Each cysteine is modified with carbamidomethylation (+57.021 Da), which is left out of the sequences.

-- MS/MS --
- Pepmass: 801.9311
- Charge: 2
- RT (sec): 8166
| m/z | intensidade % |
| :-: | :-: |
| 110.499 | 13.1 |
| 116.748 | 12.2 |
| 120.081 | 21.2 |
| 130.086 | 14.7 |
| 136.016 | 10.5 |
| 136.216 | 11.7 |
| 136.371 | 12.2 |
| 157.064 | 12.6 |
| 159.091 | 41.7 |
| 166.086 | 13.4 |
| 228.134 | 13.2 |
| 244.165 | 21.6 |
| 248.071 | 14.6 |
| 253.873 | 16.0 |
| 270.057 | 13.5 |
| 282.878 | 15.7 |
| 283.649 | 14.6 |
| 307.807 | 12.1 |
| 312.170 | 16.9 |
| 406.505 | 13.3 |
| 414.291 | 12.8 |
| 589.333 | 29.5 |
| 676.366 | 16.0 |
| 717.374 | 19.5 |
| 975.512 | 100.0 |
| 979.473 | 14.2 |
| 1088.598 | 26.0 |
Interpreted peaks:
| m/z | ion |
|---|---|
| 244.165 | y2 |
| 589.333 | y5 |
| 676.366 | y6 |
| 975.512 | y9 |
| 1088.598 | y10 |
| 228.134 | b3 |
| 130.086 | y1-NH3 |
| 120.081 | imm F |
| 159.091 | imm W |
First choice: GLGTWLGLESPTFPK (fairly confident)
Chemical formula: C76H115N17O21; Calculated monoisotopic mass: 1601.8453 Da; Share of listed intensity explained: 53%; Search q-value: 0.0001; Source protein: Synapse-associated protein 1 (SYAP1, A0A671TFG9); Location: 4-18; Species: Sparus aurata; Observed mass: 1601.848 Da; Order taken from the database: G1-G3, T4-W5, G7-E9, P11-F13, P14-K15

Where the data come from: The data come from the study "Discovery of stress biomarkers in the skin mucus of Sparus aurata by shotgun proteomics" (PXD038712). This one is from Sparus aurata. Sample details: material: skin mucus; treatment: hypoxia. Enzyme: trypsin. Instrument | Q Exactive.